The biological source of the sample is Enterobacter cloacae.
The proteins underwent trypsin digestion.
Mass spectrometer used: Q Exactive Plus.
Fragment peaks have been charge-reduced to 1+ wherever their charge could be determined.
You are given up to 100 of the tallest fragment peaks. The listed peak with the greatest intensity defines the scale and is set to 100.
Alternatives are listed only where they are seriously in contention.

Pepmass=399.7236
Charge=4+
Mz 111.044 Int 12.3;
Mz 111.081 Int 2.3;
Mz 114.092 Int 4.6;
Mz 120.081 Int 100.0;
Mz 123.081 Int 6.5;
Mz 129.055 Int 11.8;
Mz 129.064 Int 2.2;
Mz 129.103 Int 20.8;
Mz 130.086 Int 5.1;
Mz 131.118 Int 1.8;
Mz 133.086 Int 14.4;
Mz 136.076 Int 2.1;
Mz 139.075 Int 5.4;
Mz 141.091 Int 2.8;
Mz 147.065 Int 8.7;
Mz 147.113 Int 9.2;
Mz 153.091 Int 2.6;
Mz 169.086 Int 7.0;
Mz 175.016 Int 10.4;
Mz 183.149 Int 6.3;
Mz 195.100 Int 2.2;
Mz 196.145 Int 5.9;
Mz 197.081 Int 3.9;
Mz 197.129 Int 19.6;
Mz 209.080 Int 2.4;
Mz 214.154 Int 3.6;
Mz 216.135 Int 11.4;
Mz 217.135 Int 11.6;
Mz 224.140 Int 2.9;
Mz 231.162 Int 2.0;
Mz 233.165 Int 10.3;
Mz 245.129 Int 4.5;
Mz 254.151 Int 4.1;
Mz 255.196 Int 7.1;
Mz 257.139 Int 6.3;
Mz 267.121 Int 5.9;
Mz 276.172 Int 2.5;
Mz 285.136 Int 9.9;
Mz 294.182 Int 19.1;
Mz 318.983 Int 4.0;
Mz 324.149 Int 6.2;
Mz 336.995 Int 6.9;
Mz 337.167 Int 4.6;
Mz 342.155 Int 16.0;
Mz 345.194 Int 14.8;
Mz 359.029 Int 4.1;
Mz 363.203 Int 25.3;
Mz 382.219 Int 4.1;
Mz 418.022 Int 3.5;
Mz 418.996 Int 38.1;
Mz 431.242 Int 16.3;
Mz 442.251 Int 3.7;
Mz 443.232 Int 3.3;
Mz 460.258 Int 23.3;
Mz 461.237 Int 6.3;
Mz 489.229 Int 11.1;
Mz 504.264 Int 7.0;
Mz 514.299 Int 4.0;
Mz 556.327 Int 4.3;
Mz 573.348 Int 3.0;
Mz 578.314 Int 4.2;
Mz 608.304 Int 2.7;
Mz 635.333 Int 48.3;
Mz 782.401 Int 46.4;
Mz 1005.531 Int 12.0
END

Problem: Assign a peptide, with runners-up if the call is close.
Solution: SKFPLQLFGFHFK, 99%

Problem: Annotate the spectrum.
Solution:
- 120.081: F immonium
- 635.333: y5
- 782.401: y6
- 363.203: b3
- 460.258: b4
- 129.103: y1-H2O
- 294.182: y2
- 431.242: y3
- 342.155: internal-GFH
- 345.194: b3-H2O
- 217.135: internal-FP-CO
- 216.135: b2
- 489.229: internal-FGFH
- 285.136: internal-FH
- 147.113: y1
- 257.139: internal-FH-CO
- 130.086: y1-NH3
- 245.129: internal-FP
- 578.314: y4
- 442.251: b4-H2O
- 443.232: b4-NH3
- 573.348: b5
- 276.172: y2-H2O

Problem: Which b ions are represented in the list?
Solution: b2, b3, b4 and b5.

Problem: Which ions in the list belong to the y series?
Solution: y1, y2, y3, y4, y5 and y6.

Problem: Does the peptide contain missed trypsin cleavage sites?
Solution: 1, after K2.

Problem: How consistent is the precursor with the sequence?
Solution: The theoretical value, m/z 399.7238, yields a relative error of -0.5 ppm.